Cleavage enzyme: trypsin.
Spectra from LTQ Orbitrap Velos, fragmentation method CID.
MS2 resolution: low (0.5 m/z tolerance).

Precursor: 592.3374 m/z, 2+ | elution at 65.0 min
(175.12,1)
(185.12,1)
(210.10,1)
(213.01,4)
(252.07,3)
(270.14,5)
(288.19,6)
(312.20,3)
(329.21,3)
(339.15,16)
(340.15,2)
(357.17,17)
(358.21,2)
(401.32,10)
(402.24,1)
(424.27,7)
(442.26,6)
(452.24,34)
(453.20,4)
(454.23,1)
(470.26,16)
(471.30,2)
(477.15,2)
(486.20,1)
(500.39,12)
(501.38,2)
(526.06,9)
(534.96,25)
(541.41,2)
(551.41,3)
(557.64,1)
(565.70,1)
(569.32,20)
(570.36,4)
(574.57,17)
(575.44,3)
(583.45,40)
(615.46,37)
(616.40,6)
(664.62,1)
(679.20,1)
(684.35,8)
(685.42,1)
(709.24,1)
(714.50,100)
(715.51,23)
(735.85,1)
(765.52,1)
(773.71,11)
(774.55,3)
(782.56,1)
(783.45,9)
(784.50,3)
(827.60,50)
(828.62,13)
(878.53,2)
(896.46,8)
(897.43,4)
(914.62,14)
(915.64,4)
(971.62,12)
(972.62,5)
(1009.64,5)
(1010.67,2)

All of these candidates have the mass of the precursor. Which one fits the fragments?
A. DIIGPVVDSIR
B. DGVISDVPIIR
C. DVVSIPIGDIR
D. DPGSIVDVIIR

D; DPGSIVDVIIR.

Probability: 99%
Peak assignments: y6 714.50, y7 827.60, precursor-H2O++ 583.45, y5 615.46, b5-H2O 452.24, y10++ 534.96, y6 isotope 715.51, b6 569.32, b4 357.17, b5 470.26, b4-H2O 339.15, y8 914.62, y7 isotope 828.62, y9 971.62, y4 500.39, y3 401.32, y10-H2O++ 526.06, b8 783.45, b9 896.46, b7 684.35, y2 288.19, y5 isotope 616.40, a5 442.26, b10 1009.64, b3 270.14, y9 isotope 972.62, b9 isotope 897.43, b6 isotope 570.36, b2 213.01, b5-H2O isotope 453.20, y8 isotope 915.64, b3-H2O 252.07, b6-H2O 551.41, a4 329.21, b8 isotope 784.50, y4 isotope 501.38, b4 isotope 358.21, b5 isotope 471.30, b9-H2O 878.53, b10 isotope 1010.67, b7 isotope 685.42, y1 175.12, y3 isotope 402.24